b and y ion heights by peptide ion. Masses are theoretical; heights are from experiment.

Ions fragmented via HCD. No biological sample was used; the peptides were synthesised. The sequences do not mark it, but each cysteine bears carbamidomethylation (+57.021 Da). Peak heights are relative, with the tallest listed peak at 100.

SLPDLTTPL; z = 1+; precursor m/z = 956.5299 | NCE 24
229.155	12 (y2)
298.176	3 (b3)
330.202	14 (y3)
413.203	3 (b4)
431.250	3 (y4)
526.287	22 (b5)
544.334	3 (y5)
627.335	29 (b6)
728.383	100 (b7)
756.414	71 (y7)
825.435	3 (b8)

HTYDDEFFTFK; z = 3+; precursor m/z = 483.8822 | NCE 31
147.113	41 (y1)
239.114	55 (b2)
271.652	10 (y4^2)
294.181	66 (y2)
395.229	84 (y3)
402.177	15 (b3)
517.204	42 (b4)
542.297	100 (y4)
632.231	90 (b5)
689.366	54 (y5)
761.274	65 (b6)
818.408	9 (y6)
908.342	6 (b7)

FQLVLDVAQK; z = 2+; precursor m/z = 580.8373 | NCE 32
147.113	5 (y1)
275.171	11 (y2)
276.134	100 (b2)
346.208	22 (y3)
389.218	25 (b3)
443.274	1 (y8^2)
445.277	20 (y4)
488.287	3 (b4)
560.304	18 (y5)
673.388	39 (y6)
772.456	37 (y7)
885.540	67 (y8)
1013.599	2 (y9)

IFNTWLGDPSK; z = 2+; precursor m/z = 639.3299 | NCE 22
147.113	3 (y1)
234.145	1 (y2)
261.160	57 (b2)
331.198	37 (y3)
375.203	17 (b3)
446.225	8 (y4)
476.250	15 (b4)
503.246	44 (y5)
509.254	9 (y9^2)
582.788	12 (y10^2)
616.330	46 (y6)
662.330	16 (b5)
775.414	10 (b6)
802.409	38 (y7)
832.435	2 (b7)
903.457	28 (y8)
947.462	10 (b8)
1017.500	100 (y9)
1131.547	2 (b10)
1164.568	18 (y10)

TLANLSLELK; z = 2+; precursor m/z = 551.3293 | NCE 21
147.113	3 (y1)
215.139	56 (b2)
260.197	5 (y2)
286.176	12 (b3)
389.239	3 (y3)
400.219	5 (b4)
444.263	4 (y8^2)
500.806	5 (y9^2)
502.324	4 (y4)
513.303	5 (b5)
589.356	19 (y5)
702.440	9 (y6)
816.483	20 (y7)
842.462	2 (b8)
887.520	100 (y8)
1000.604	1 (y9)

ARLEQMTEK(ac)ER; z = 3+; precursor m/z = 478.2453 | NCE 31
175.119	17 (y1)
228.146	8 (b2)
235.640	4 (b4^2)
237.637	2 (y3^2)
299.669	7 (b5^2)
304.162	16 (y2)
341.230	6 (b3)
352.682	5 (y5^2)
365.189	1 (b6^2)
415.713	6 (b7^2)
470.272	53 (b4)
474.267	56 (y3)
598.331	100 (b5)
603.310	81 (y4)
704.357	94 (y5)
729.371	23 (b6)
830.419	3 (b7)
835.398	17 (y6)
959.461	3 (b8)